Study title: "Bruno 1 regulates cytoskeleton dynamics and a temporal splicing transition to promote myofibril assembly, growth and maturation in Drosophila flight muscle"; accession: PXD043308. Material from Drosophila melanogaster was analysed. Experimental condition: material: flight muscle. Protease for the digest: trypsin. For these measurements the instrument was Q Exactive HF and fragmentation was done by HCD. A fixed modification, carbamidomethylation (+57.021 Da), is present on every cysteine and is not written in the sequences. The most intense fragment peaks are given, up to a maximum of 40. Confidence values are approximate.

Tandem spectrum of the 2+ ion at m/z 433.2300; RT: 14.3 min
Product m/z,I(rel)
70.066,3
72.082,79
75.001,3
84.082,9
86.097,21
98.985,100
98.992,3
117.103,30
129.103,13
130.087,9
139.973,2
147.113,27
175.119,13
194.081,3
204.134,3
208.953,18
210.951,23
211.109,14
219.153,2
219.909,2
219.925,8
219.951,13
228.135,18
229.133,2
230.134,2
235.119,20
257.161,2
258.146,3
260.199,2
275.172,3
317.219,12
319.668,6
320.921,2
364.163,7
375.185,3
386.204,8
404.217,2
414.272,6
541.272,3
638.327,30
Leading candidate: VQPHEQK
Confidence in the match: confident
PTMs: none | Molecular formula: C37H60N12O12 | From protein: Glucose-6-phosphate 1-dehydrogenase (G6pd, P12646) | Location: 94-100 | Organism: Drosophila melanogaster | Order not fixed by the main ion series: V1-Q2
Fragment matches: 72.082 Imm-V, 638.327 y5, 147.113 y1, 228.135 b2, 211.109 b2-NH3, 129.103 y1-H2O, 84.082 Imm-K-NH3, 130.087 y1-NH3, 386.204 y3-H2O, 364.163 internal PHE, 319.668 y5++, 375.185 y6-NH3++, 541.272 y4, 258.146 y2-NH3, 275.172 y2, 70.066 Imm-P, 404.217 y3, 257.161 y2-H2O